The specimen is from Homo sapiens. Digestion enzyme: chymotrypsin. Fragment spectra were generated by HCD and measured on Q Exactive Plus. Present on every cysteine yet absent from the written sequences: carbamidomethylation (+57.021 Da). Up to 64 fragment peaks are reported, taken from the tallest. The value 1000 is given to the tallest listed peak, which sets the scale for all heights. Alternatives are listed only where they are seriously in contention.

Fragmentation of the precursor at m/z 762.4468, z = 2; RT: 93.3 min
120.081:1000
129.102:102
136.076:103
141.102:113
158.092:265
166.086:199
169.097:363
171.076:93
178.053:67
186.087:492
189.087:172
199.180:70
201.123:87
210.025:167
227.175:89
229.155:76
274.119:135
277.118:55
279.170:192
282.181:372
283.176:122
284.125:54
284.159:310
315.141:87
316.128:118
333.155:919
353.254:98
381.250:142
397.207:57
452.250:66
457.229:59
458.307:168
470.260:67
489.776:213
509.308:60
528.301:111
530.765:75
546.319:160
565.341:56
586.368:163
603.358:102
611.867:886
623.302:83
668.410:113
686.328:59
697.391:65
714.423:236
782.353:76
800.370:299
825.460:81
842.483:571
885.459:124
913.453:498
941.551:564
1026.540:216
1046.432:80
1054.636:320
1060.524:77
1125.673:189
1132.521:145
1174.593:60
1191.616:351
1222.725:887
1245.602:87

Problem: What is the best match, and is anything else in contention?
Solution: TSLPALVQQQGRLL
Probability correct: 99%
Close rivals: n/a

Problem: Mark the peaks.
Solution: 171.076 b2-H2O; 189.087 b2; 227.175 y2-H2O; 282.181 LPA internal; 284.159 b3-H2O; 381.250 PALV internal; 452.250 b5-H2O; 458.307 y4; 470.260 b5; 509.308 PALVQ internal; 586.368 y5; 603.358 y11-NH3++; 611.867 y11++; 668.410 y12++; 697.391 y6-NH3; 714.423 y6; 825.460 y7-NH3; 842.483 y7; 941.551 y8; 1054.636 y9; 1125.673 y10; 1222.725 y11

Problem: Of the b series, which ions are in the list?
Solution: b2 and b5.

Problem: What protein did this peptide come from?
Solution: Neurochondrin (NCDN, Q9UBB6), residues 551 to 564.

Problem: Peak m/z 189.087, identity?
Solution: m/z 189.087 = b2; the first 2 residues (TS), charge 1+.